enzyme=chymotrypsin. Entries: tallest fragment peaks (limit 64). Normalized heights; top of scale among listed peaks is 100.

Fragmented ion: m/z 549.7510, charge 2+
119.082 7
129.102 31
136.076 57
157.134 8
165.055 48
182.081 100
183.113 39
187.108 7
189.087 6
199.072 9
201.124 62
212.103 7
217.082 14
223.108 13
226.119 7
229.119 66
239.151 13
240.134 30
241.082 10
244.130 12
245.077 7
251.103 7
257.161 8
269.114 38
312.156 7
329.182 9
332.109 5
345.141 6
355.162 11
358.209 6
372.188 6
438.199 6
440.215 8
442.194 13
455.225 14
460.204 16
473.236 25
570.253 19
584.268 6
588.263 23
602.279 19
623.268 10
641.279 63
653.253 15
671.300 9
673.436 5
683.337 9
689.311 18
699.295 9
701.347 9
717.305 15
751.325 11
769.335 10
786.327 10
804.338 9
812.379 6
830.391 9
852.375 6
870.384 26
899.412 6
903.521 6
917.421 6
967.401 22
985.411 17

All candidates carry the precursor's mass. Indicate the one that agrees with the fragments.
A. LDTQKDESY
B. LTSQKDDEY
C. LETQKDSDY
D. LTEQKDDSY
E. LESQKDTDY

Final answer: A, LDTQKDESY. Matched b and y ions by option: 10 for A, 3 for B, 3 for C, 5 for D and 6 for E.

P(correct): 99%
Identified fragments: 182.081: y1 | 269.114: y2 | 641.279: y5 | 769.335: y6 | 870.384: y7 | 985.411: y8 | 229.119: b2 | 701.347: b6 | 830.391: b7 | 917.421: b8 | 251.103: y2-18 | 623.268: y5-18 | 751.325: y6-18 | 852.375: y7-18 | 967.401: y8-18 | 312.156: b3-18 | 440.215: b4-18 | 683.337: b6-18 | 812.379: b7-18 | 899.412: b8-18 | 201.124: a2 | 189.087: internal-DT-28 | 199.072: internal-DT-18 | 217.082: internal-DT | 244.130: internal-KD | 245.077: internal-DE | 257.161: internal-QK | 332.109: internal-DES | 345.141: internal-DTQ | 358.209: internal-TQK | 372.188: internal-QKD | 460.204: internal-KDES | 473.236: internal-DTQK | 136.076: immonium Y